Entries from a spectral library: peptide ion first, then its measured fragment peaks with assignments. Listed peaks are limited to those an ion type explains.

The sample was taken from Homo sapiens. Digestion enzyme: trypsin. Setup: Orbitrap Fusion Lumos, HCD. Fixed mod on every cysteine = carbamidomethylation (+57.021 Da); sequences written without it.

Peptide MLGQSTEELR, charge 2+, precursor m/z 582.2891
175.119   12 [y1]
186.087   4 [int. GQ]
217.137   79 [a2]
245.132   19 [b2]
288.203   8 [y2]
299.171   3 [int. LGQ]
302.153   5 [b3]
417.246   9 [y3]
422.711   3 [y7-H2O 2+]
430.213   2 [b4]
516.770   2 [y9 2+]
546.289   5 [y4]
647.337   12 [y5]
716.358   2 [y6-H2O]
734.369   42 [y6]
845.403   3 [y7-NH3]
862.427   10 [y7]
901.441   3 [y8-H2O]
902.425   9 [y8-NH3]
919.449   100 [y8]
1032.534   11 [y9]
Est. probability: 99%